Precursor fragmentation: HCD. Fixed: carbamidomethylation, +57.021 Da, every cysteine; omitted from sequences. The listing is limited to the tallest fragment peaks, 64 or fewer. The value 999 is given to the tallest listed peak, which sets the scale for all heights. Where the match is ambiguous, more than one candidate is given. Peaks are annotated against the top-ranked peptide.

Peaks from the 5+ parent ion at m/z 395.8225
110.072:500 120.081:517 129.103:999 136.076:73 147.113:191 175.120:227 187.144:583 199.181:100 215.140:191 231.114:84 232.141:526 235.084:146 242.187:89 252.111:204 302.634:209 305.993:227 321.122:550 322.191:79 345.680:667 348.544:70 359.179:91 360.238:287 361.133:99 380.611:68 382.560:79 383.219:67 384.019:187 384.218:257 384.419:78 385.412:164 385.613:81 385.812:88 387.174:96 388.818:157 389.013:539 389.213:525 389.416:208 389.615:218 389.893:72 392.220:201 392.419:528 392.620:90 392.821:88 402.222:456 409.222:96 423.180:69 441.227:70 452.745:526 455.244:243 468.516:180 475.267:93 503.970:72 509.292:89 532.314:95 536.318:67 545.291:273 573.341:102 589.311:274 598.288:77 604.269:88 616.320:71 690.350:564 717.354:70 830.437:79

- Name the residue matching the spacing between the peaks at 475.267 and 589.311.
  Gap 114.044: asparagine (N), residue mass 114.043.

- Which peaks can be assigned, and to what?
  y1 +R: 175.12
y2 +G: 232.14
y3 +K: 360.24
y4 +D: 475.27
y5 +N: 589.31
y6 +T: 690.35
y6(2+): 345.68
y7(2+) +I: 402.22
y8(2+) +T: 452.75
y9(2+) +I: 509.29
y10(2+) +K: 573.34
y10(3+): 382.56
b8: 830.44
b10(2+) +KI: 536.32
p-H2O(5+): 392.22
p-NH3(5+): 392.42
p-NH3(5+) 13C: 392.62
p-NH3(5+) 13C2: 392.82

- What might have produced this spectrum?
  DKSTGKVNKITITNDKGR
ID confidence: 0.90

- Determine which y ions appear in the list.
  y1, y2, y3, y4, y5, y6, y7, y8, y9 and y10.

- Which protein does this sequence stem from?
  Heat shock 70 kDa protein 1-like (HSPA1L, P34931), residues 494 to 511.

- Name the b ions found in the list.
  b8 and b10.